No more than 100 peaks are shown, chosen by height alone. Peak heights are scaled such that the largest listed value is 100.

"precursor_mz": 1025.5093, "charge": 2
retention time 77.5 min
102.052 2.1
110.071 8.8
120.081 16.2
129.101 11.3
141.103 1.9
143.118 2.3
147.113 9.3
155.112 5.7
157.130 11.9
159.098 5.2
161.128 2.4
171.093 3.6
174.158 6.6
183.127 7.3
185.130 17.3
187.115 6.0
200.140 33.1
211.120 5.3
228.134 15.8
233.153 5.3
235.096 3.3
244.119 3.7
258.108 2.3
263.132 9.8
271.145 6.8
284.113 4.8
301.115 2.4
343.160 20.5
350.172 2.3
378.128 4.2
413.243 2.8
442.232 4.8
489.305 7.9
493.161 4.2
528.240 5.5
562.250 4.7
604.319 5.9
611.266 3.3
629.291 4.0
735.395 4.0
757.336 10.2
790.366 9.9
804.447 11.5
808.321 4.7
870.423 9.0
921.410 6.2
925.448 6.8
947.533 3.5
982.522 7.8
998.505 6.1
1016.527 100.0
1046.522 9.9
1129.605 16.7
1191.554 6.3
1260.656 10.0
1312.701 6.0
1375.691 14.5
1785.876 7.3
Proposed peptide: ALLDDFDMIPDSLDTQIK 99%
Calculated mass: 2048.9976 Da
Explained intensity: 48%
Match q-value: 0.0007
Assignments: 147.113 [y1], 489.305 [y4], 604.319 [y5], 804.447 [y7], 1016.527 [y9], 1129.605 [y10], 1260.656 [y11], 1375.691 [y12], 185.130 [b2], 413.243 [b4], 790.366 [b7], 921.410 [b8], 129.101 [y1-H2O], 998.505 [y9-H2O], 378.128 [internal-DDF], 493.161 [internal-DDFD], 120.081 [imm. F]

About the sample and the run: Proteins were subjected to digestion with trypsin.